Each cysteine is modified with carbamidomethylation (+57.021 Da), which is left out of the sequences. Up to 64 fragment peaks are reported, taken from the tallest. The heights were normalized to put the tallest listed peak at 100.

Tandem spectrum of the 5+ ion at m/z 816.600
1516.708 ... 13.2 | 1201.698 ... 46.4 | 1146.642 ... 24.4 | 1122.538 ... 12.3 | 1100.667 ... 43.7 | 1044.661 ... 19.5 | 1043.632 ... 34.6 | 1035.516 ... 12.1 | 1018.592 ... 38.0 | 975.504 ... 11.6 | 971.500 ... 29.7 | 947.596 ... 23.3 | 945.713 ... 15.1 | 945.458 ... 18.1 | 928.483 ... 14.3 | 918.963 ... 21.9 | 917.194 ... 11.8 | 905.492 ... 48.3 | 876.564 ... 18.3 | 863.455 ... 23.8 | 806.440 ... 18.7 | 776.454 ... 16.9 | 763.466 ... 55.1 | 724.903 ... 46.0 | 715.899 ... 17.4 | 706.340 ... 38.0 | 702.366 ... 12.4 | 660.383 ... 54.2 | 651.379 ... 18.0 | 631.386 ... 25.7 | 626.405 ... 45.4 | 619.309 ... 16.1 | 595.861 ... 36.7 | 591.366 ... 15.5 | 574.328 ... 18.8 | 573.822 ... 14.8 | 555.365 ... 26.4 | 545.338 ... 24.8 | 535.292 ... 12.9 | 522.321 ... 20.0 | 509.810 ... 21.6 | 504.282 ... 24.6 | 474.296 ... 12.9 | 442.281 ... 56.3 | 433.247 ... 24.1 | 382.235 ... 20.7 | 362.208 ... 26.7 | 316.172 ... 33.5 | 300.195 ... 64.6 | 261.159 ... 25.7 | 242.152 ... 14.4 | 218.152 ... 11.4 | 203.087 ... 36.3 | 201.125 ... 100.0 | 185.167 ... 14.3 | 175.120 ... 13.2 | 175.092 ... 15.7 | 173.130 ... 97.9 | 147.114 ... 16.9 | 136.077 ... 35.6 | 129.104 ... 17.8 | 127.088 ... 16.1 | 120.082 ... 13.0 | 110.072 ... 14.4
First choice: [Acetyl]-GAFQEQGHLRSLVLGDNCLSENYEETAAALHALPGLR
ID confidence: fairly high
Mods: acetylation on the N-terminus
Formula: C176H276N52O58S
Calculated mass: 4077.9967 Da
Explained intensity: 41%
Backbone bonds with an ion: 15 of 36
Protein: Transforming growth factor beta activator LRRC33 (NRROS, Q86YC3)
Organism: Homo sapiens
Neutral mass: 4077.964 Da
Marked peaks: 175.120 = y1 +R, 442.281 = y4 +PGL, 555.365 = y5 +L, 626.405 = y6 +A, 763.466 = y7 +H, 382.235 = y7(2+), 876.564 = y8 +L, 947.596 = y9 +A, 474.296 = y9(2+), 509.810 = y10(2+) +A, 545.338 = y11(2+) +A, 595.861 = y12(2+) +T, 660.383 = y13(2+) +E, 724.903 = y14(2+) +E, 806.440 = y15(2+) +Y, 863.455 = y16(2+) +N, 971.500 = y18(2+) +SE, 651.379 = y13-H2O(2+), 715.899 = y14-H2O(2+), 918.963 = y17-H2O(2+), 300.195 = SLV internal, 110.072 = imm. H, 120.082 = imm. F, 136.077 = imm. Y

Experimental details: The sample material stems from Homo sapiens. Digest: trypsin. Fragment ions were generated by HCD.